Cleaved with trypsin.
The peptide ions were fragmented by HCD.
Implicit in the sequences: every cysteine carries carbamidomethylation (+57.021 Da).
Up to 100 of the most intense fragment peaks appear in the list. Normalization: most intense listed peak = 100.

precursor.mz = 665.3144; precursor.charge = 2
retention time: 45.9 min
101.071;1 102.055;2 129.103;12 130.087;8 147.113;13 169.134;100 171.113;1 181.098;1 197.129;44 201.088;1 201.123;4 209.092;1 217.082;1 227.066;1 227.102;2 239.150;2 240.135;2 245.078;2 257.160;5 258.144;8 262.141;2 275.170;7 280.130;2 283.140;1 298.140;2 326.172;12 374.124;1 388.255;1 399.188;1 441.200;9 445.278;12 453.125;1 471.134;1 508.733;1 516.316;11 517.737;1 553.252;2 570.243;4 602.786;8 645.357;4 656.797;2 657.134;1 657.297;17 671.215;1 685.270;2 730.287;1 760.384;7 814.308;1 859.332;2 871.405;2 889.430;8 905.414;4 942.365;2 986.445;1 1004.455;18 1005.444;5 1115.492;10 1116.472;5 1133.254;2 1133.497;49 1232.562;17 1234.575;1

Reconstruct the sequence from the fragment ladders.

Neutral mass 1328.614 Da (precursor m/z 665.3144, 2+).

y ladder, starting at 19.018 for water plus a proton, read from the C-terminus:
y1 147.113: +128.095 = K
y2 275.170: +128.057 = Q
y3 388.255: +113.085 = L/I
y4 445.278: +57.023 = G
y5 516.316: +71.038 = A
y6 645.357: +129.041 = E
y7 760.384: +115.027 = D
y8 889.430: +129.046 = E
y9 1004.455: +115.025 = D
y10 1133.497: +129.042 = E
y11 1232.562: +99.065 = V
Taking the last y ion from MH+ leaves 97.06 = P

The b ladder begins at 1.007 (a proton) and is read from the N-terminus:
b2 197.129: +196.122 = perhaps P + V (order unknown)
b3 326.172: +129.043 = E
b4 441.200: +115.028 = D
b5 570.243: +129.043 = E
b6 685.270: +115.027 = D
b7 814.308: +129.038 = E
b 942.365: +128.057 = perhaps Q, or A + G (order unknown)
What is left from the last b ion to MH+ less water: 369.25 = a gap that this step does not resolve

The peptide assignment is PVEDEDEAGLQK, for which the calculated mass is 1328.610 Da. Note that the steps do not separate L from I.

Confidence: 99%
Peak labels:
* 147.113 = y1
* 275.170 = y2
* 388.255 = y3
* 445.278 = y4
* 516.316 = y5
* 645.357 = y6
* 760.384 = y7
* 889.430 = y8
* 1004.455 = y9
* 1133.497 = y10
* 1232.562 = y11
* 197.129 = b2
* 326.172 = b3
* 441.200 = b4
* 570.243 = b5
* 685.270 = b6
* 814.308 = b7
* 942.365 = b9
* 129.103 = y1-H2O
* 130.087 = y1-NH3
* 257.160 = y2-H2O
* 258.144 = y2-NH3
* 986.445 = y9-H2O
* 1115.492 = y10-H2O
* 1116.472 = y10-NH3
* 169.134 = a2
* 656.797 = p-NH3(2+)
* 171.113 = internal GL
* 201.088 = internal EA
* 217.082 = internal ED-CO
* 227.066 = internal ED-H2O
* 245.078 = internal ED
* 101.071 = imm(Q)
* 102.055 = imm(E)